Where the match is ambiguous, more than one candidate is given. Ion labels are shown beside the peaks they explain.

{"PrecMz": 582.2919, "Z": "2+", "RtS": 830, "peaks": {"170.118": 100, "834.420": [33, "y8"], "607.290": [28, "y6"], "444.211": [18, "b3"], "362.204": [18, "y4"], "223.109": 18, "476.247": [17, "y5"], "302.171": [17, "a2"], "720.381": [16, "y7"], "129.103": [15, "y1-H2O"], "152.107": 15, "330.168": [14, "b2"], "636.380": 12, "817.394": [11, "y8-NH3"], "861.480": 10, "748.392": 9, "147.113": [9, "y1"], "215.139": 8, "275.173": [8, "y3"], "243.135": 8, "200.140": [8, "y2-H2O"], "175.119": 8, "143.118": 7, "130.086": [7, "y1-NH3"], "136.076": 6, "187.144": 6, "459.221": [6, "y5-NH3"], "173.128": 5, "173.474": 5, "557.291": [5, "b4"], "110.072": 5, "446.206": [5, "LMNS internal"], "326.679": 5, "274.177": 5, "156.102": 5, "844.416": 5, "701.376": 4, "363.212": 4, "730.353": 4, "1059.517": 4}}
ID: DK[+86.0368]NLMNSGAK, 90%
Modifications: hydroxyisobutyrylation on K2
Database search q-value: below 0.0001
Protein match: Unconventional myosin-Va (Myo5a, Q99104)
Position in protein: 1730-1739
Order not shown by the fragments: D1-K2, G8-A9

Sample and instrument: organism=Mus musculus. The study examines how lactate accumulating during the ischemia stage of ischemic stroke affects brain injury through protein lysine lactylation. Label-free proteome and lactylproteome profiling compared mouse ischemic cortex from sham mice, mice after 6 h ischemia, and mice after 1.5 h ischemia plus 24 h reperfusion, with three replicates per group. Enzyme used for proteolysis: trypsin. MS instrument: Q Exactive Plus | fragmentation: HCD.